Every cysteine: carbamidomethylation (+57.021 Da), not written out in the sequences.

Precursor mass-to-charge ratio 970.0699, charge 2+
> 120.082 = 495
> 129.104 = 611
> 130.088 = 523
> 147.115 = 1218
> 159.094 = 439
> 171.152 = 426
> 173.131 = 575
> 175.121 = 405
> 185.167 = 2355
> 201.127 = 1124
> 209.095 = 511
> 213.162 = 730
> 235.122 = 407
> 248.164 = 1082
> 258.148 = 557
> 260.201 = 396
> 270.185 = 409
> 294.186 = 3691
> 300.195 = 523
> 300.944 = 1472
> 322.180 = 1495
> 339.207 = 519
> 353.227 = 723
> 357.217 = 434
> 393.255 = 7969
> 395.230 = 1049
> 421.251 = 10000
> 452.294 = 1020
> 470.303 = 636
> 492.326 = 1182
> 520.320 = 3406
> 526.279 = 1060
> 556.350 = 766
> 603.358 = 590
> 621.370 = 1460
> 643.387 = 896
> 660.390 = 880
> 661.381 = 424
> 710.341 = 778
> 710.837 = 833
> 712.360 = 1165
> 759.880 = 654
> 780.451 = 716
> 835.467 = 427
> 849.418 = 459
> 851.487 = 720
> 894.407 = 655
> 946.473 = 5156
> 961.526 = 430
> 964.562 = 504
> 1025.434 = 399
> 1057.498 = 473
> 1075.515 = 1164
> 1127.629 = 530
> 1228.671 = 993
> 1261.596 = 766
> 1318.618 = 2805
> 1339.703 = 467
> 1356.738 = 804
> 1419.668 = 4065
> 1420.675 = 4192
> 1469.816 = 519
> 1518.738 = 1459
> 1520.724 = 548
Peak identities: 147.115: y1 +K | 260.201: y2 +L | 556.350: y5 +PQA | 643.387: y6 +S | 780.451: y7 +H | 851.487: y8 +A | 964.562: y9 +L | 1127.629: y10 +Y | 1228.671: y11 +T | 1356.738: y12 +Q | 1469.816: y13 +I | 835.467: y15^2+ +SL | 270.185: b3 +GLV | 357.217: b4 +S | 470.303: b5 +L | 129.104: y1-H2O | 130.088: y1-NH3 | 1339.703: y12-NH3 | 339.207: b4-H2O | 452.294: b5-H2O | 961.526: parent-NH3^2+
Call: GLVSLIQTYLAHSPQALK (almost certain)
Molecular formula: C89H147N23O25 | Calculated monoisotopic mass: 1938.0938 Da | Intensity explained: 16% | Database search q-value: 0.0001 | Protein match: phosphomevalonate kinase (PmvaK, A0A1D2KFS0) | Position in protein: 225-242 | Taxon: Brochothrix thermosphacta | Order not fixed by the main ion series: G1-V3, P14-A16

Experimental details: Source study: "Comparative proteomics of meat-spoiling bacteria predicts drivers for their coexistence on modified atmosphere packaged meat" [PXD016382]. The enzyme used for digestion was trypsin. MS2 spectra: HCD, acquired on Q Exactive HF-X.